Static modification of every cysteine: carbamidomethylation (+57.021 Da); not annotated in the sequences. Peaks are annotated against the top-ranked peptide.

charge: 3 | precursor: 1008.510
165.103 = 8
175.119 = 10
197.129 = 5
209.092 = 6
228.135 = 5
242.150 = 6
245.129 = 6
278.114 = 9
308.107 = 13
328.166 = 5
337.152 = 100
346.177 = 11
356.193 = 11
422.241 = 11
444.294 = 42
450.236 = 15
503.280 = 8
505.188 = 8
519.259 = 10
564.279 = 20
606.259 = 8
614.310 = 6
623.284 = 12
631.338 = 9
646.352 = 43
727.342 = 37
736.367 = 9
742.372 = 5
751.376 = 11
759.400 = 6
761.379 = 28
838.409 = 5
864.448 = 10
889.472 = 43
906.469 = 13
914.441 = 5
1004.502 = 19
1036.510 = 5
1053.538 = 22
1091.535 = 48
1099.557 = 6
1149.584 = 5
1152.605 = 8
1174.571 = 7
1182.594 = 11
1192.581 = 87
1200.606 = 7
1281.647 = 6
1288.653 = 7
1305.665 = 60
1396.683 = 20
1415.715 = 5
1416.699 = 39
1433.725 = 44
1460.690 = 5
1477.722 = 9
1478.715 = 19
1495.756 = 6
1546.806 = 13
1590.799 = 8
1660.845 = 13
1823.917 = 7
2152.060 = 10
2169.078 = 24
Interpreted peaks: 175.119 = y1 +R, 444.294 = y4 +AVV, 646.352 = y6 +SD, 761.379 = y7 +D, 889.472 = y8 +K, 1004.502 = y9 +D, 1091.535 = y10 +S, 1192.581 = y11 +T, 1305.665 = y12 +L, 1433.725 = y13 +Q, 1546.806 = y14 +I, 1660.845 = y15 +N, 1823.917 = y16 +Y, 1036.510 = y18^2 +FT, 2169.078 = y19 +P, 209.092 = b2 +[-17.0265]-QP, 337.152 = b3 +Q, 450.236 = b4 +L, 564.279 = b5 +N, 727.342 = b6 +Y, 1099.557 = b9 +KPF, 1200.606 = b10 +T, 1477.722 = b12 +YN, 1590.799 = b13 +I, 1174.571 = y11-H2O, 1415.715 = y13-H2O, 1416.699 = y13-NH3, 2152.060 = y19-NH3, 838.409 = b7-NH3, 1182.594 = b10-H2O, 1460.690 = b12-NH3, 422.241 = a4, 228.135 = LN internal, 242.150 = QL internal, 245.129 = PF internal, 278.114 = NY internal, 328.166 = PFT-H2O internal, 346.177 = PFT internal, 356.193 = QLN internal, 519.259 = QLNY internal, 623.284 = PFTYN internal, 736.367 = PFTYNI internal
Top hit: [-17.0265]-QPQLNYKPFTYNIQLTSDKDSDAVVR
Confidence in the match: almost certain, 99%
Mods: cyclisation to pyroglutamate on the N-terminus | Monoisotopic mass: 3022.5036 Da | Source protein: Hemocyanin C-terminal domain-containing protein (g.40487, A0A1B6GPL6) | Residues: 28-53 | Measured neutral mass: 3022.508 Da
Another precursor seems to contribute: FCNTVDEVFFQQNLEK (2+, m/z 1009.47): 308.107 = b2, 503.280 = y4, 631.338 = y5, 759.400 = y6, 906.469 = y7, 1053.538 = y8, 1152.605 = y9, 1281.647 = y10, 1396.683 = y11

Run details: Spermatostyles microdissected from seminal vesicles, sperm removed, solubilised in Laemmli buffer, separated by SDS-PAGE into 4 slices, in-gel trypsin digestion; nanoLC C18 90 min gradient on Orbitrap Fusion Lumos, data-dependent top-20 CID MS/MS. Protein digestion was performed with trypsin. These spectra were measured on Orbitrap Fusion Lumos.